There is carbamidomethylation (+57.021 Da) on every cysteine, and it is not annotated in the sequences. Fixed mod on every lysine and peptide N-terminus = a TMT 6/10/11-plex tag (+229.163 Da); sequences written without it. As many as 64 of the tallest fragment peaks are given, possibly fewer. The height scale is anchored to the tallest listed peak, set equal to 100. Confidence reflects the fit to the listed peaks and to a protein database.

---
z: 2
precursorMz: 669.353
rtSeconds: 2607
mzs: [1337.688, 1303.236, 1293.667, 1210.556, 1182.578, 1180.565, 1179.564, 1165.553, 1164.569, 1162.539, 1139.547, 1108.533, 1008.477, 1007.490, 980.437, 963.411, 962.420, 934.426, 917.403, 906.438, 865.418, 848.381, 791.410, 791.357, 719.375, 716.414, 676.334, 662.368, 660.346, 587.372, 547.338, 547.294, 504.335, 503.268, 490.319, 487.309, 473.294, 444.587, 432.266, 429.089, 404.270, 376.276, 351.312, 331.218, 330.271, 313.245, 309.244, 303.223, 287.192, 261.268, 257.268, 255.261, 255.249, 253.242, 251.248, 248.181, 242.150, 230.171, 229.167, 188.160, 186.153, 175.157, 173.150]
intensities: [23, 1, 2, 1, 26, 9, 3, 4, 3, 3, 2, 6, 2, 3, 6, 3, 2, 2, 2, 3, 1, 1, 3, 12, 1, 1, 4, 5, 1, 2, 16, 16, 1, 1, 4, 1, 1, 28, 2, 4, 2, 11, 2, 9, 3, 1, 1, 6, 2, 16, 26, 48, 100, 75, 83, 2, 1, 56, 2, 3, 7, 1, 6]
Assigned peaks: 376.276 (y1 +K) | 490.319 (y2 +N) | 547.338 (y3 +G) | 662.368 (y4 +D) | 791.410 (y5 +E) | 906.438 (y6 +D) | 1007.490 (y7 +T) | 331.218 (b1 +T) | 432.266 (b2 +T) | 547.294 (b3 +D) | 676.334 (b4 +E) | 791.357 (b5 +D) | 848.381 (b6 +G) | 962.420 (b7 +N) | 473.294 (y2-NH3) | 303.223 (a1) | 404.270 (a2) | 934.426 (a7) | 660.346 (prec-H2O²⁺) | 1337.688 (prec) | 230.171 (tag ion)
Peptide call: TTDEDGNK - 90%
Modifications: only the fixed ones; Chemical formula: C49[13C]8H94N12[15N]2O22; Share of listed intensity explained: 27%; Bond coverage: 7 of 7; Precursor neutral mass: 1336.691 Da

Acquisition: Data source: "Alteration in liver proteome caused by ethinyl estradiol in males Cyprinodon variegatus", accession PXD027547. This one is from Cyprinodon variegatus. Recorded for this sample: run type: fraction series; material: liver; sex: male; TMT mix: 5 ethinyl estradiol 100 ng/L pools and 5 solvent control (DMSO) pools; time: 7 days exposure. Peptides were generated by digestion with trypsin. Instrument = LTQ Orbitrap Elite.